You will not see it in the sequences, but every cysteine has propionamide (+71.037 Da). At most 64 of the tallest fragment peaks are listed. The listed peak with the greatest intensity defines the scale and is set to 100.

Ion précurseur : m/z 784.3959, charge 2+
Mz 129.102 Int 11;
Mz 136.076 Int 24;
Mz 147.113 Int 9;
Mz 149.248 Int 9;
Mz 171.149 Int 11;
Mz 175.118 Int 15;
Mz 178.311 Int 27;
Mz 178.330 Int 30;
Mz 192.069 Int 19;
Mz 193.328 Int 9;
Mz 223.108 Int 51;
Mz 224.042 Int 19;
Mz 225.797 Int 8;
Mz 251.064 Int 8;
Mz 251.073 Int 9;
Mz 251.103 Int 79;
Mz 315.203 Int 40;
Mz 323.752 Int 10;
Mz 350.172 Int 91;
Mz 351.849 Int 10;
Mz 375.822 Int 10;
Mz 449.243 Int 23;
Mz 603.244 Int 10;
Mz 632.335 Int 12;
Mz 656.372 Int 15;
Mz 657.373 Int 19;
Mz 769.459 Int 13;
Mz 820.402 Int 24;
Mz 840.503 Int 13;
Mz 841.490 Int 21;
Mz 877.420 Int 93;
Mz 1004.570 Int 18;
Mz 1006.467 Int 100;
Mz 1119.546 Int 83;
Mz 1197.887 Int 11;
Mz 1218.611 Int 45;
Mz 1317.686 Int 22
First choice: SYVVIEGGMTNLER [0.99]
Chemical formula: C67H110N18O23S
Monoisotopic mass: 1566.7712 Da
Matched intensity: 65%
Bond coverage: 8 of 13
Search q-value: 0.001
Peak labels:
175.118	y1
632.335	y5
820.402	y7
877.420	y8
1006.467	y9
1119.546	y10
1218.611	y11
1317.686	y12
251.103	b2
350.172	b3
449.243	b4
223.108	a2
136.076	immonium Y

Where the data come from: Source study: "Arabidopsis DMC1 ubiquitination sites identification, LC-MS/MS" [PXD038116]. The sample: organism: Arabidopsis thaliana; material: recombinant DMC1 protein purified from Escherichia coli; treatment: in vitro ubiquitination assay. Digestion enzyme: trypsin. Instrument = Orbitrap Fusion Lumos.